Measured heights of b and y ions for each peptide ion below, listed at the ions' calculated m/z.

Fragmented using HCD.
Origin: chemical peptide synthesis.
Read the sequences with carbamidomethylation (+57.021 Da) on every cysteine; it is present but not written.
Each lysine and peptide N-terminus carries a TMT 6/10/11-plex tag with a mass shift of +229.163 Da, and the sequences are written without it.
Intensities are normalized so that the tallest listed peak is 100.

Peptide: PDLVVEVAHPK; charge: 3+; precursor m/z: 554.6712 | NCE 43
237.168 3 y2^2
305.697 3 y3^2
376.276 20 y1
442.250 22 b2
473.328 100 y2
554.340 1 y8^2
555.334 24 b3
610.387 3 y3
654.402 36 b4
681.424 2 y4
753.471 19 b5
882.513 30 b6
981.582 8 b7
1052.619 4 b8

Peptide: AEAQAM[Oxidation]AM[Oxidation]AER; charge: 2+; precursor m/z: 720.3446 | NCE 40
175.119 100 y1
301.207 36 b1
304.162 12 y2
375.199 25 y3
430.250 48 b2
501.287 36 b3
629.346 50 b4
700.383 55 b5
847.418 10 b6

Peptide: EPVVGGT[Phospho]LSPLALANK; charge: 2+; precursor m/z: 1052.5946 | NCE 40
359.213 100 b1
376.276 54 y1
456.266 24 b2
490.319 35 y2
555.334 41 b3
561.356 40 y3
578.369 6 y9^2
654.402 28 b4
674.440 23 y4
711.424 12 b5
745.477 20 y5
768.445 8 b6
858.561 3 y6
955.614 38 y7
1042.646 14 y8
1155.730 8 y9

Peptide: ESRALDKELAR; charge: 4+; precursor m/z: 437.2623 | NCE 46
175.119 100 y1
246.156 15 y2
301.677 20 b3^2
337.195 5 b4^2
359.213 29 b1
359.240 12 y3
393.737 6 b5^2
420.255 6 b7^3
423.274 12 y5^2
446.245 17 b2
451.251 56 b6^2
463.270 38 b8^3
480.787 13 y6^2
488.283 18 y4
537.329 6 y7^2
572.848 8 y8^2
602.346 22 b3
673.383 6 b4
786.461 8 b10^2
901.494 8 b6